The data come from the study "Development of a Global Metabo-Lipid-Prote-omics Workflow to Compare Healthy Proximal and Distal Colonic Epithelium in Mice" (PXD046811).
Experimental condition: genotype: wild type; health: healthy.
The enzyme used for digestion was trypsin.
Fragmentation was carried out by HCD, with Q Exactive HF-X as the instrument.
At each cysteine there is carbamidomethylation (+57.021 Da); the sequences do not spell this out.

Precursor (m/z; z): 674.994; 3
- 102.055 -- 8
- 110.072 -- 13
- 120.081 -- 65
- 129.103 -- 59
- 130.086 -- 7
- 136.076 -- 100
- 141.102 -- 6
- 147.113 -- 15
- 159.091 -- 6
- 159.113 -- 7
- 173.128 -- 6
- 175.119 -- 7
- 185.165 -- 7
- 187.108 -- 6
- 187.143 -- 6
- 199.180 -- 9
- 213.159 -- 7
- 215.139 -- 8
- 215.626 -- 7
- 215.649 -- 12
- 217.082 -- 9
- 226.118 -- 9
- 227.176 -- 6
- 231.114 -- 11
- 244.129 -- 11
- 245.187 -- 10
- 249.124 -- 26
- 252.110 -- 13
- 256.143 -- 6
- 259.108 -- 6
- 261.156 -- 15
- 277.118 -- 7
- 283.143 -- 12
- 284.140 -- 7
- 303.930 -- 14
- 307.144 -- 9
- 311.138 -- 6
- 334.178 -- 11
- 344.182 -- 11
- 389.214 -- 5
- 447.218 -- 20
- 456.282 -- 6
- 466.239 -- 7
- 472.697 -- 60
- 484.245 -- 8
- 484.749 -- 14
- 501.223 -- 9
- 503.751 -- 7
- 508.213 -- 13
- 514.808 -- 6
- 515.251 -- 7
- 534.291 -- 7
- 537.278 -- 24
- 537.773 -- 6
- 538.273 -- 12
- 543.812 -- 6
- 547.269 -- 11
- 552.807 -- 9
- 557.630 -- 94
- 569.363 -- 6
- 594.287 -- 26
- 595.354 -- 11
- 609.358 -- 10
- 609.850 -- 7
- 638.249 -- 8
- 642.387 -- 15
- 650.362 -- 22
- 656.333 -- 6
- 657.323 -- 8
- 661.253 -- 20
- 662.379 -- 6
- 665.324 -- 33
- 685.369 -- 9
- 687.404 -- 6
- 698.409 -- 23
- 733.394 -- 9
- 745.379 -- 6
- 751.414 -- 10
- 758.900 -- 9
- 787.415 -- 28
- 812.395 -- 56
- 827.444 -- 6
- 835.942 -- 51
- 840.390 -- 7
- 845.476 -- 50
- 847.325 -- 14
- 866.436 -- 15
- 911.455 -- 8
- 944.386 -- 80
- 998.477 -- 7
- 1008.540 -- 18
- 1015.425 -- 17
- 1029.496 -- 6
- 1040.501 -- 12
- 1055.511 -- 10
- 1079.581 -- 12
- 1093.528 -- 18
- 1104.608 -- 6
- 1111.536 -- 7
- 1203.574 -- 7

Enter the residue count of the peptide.
The peptide is 16 residues long.

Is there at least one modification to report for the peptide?
Modifications to report: none.

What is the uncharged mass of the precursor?
2021.960 Da [(m/z − 1.00728) × 3].

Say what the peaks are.
y1: 147.113
y2: 307.144
y4: 501.223
y5: 661.253
y6: 847.325
y7: 944.386
y7++: 472.697
y8: 1015.425
y8++: 508.213
b2: 244.129
b4: 456.282
b5: 569.363
b6: 698.409
b7: 845.476
b8: 1008.540
b9: 1079.581
y1-H2O: 129.103
y1-NH3: 130.086
b2-H2O: 226.118
internal PWCGH: 638.249
E immonium: 102.055
H immonium: 110.072
F immonium: 120.081
Y immonium: 136.076
W immonium: 159.091

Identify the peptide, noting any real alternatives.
{"KDVLIEFYAPWCGHCK": "near certain, 99%"}
Apparently also in the isolation window: NHTLALTDTGSVFAFGENK (3+, m/z 674.67): b2 252.110, y2 261.156, y4 447.218, b4 466.239, b5 537.278, y5 594.287, b6 650.362, y6 665.324, b7 751.414, y7 812.395, b8 866.436, y8 911.455, y10 1055.511, b11 1111.536